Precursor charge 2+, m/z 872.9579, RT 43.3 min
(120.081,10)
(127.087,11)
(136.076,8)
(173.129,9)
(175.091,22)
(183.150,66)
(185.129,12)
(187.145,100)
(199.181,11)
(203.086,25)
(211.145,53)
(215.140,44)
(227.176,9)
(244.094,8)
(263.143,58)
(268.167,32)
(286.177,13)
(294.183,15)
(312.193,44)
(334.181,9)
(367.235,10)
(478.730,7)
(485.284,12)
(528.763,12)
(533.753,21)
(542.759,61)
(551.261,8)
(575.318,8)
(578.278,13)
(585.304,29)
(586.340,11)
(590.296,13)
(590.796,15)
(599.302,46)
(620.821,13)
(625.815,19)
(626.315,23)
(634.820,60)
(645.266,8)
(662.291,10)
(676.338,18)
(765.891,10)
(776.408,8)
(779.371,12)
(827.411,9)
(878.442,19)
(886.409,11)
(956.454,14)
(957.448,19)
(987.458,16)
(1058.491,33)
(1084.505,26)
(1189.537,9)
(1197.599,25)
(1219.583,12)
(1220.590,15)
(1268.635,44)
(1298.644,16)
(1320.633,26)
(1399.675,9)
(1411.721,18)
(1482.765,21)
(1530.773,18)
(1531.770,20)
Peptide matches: {"TLPLTGSTFHDQIAML": "99%"}
PTMs: none
Calculated mass: 1743.8866 Da
Error: +8.4 ppm
Bond coverage: 8 of 15
Source protein: Double-stranded RNA-specific adenosine deaminase (ADAR, P55265)
Organism: Homo sapiens
Specificity: one end was not made by the enzyme
Annotated peaks:
imm. F 120.081
a2 187.145
b2 215.140
y2 263.143
b3-H2O 294.183
b3 312.193
y3 334.181
y14 2+ 765.891
y7 827.411
y8-NH3 957.448
y11 1219.583
y11 M+1 1220.590
b12 1298.644
y12 1320.633
b13 1411.721
b14 1482.765
y14 1530.773
y14 M+1 1531.770

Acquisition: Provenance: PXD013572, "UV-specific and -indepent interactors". The sample derives from Homo sapiens. The study defines how the transcription-coupled repair complex (CSB, CSA, UVSSA, TFIIH) assembles on DNA damage-stalled RNA polymerase II, using isogenic knockout U2OS cells. Label-free mass spectrometry of chromatin pull-downs identified UV-specific and UV-independent interactors of UVSSA, comparing UV-irradiated with mock-treated cells in four biological replicates. The runs here are all from UV-irradiated cells. Chromatin-enriched fractions, benzonase-solubilised, GFP-Trap pull-down 1 h after UV-C (20 J/m2) or mock; on-bead trypsin digestion, C18 StageTip desalting; EASY-nLC 1000 C18 nanoLC, Q Exactive positive-mode top-7 DDA, label-free quantification in MaxQuant. Sample details: strain: U2OS Flp-In/T-REx; material: cells, chromatin-enriched fraction; treatment: UV-C irradiation; dose: 20 J/m2; time: 1 h after UV; medium: DMEM with 10% fetal bovine serum. The digestion used trypsin. Peptides were fragmented with HCD and the spectra were recorded on Q Exactive.